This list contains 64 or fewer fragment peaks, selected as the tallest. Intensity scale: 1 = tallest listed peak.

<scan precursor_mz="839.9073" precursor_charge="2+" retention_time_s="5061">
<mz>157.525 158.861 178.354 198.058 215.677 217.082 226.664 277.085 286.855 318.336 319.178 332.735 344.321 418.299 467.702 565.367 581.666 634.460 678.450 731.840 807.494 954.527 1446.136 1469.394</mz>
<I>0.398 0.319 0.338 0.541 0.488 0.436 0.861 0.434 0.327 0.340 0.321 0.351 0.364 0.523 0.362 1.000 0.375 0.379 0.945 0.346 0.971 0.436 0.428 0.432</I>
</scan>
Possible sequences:
- (+304.21)-LFLEM(+15.99)LEAM(+15.99)MD, moderate
- (+304.21)-LFLEM(+15.99)LEAMM(+15.99)D, very low
The site of the modification is ambiguous.
Protein match: Steroid hormone receptor ERR1 (ESRRA, P11474)
Protein's organism: Homo sapiens
Neutral mass: 1677.800 Da
Identified fragments, assuming the first:
- 418.299: b1
- 565.367: b2
- 678.450: b3
- 807.494: b4
- 954.527: b5

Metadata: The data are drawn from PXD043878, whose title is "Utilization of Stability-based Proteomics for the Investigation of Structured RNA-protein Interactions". The sample was obtained from Homo sapiens. The sample: strain: LNCaP; material: nuclear lysate. The digesting enzyme was trypsin. Spectra from Orbitrap Exploris 480, fragmentation method HCD.